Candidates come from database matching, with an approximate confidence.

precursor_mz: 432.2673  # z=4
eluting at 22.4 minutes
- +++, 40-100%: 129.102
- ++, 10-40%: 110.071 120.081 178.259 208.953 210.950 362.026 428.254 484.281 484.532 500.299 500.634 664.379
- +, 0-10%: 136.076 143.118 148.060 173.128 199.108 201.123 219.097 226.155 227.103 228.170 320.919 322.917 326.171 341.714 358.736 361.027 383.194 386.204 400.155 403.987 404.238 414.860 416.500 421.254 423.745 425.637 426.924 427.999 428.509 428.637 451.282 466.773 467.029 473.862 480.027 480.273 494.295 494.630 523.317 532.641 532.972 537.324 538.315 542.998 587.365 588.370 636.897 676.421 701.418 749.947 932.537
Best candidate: VKPEVKISEKKKIAE
Assignment confidence: confident
Modified residues: none
Elemental formula: C78H140N20O23
Intensity explained: 25%
Backbone bonds with an ion: 11 of 14
Organism: Homo sapiens
Precursor neutral mass: 1725.040 Da
Order not fixed by the main ion series: S8-E9, K11-I13
Fragment annotation: 148.06 -> y1+ | 219.10 -> y2+ | 228.17 -> b2+ | 358.74 -> y6++ | 466.77 -> y8++ | 500.30 -> y13+++ | 500.63 -> y13+++ 13C | 523.32 -> y9++ | 543.00 -> y14+++ | 587.37 -> y10++ | 588.37 -> y5+ | 636.90 -> y11++ | 701.42 -> y12++ | 749.95 -> y13++ | 932.54 -> y8+

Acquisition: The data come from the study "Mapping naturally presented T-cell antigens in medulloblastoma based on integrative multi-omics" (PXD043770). The sample originates from Homo sapiens. Recorded for this sample: material: brain tumor tissue; clinical group: medulloblastoma; extract: HLA class II immunoprecipitation (Tü39 and L243). No enzymatic digestion preceded the measurement of these peptides. Spectra from Orbitrap Fusion Lumos, fragmentation method HCD.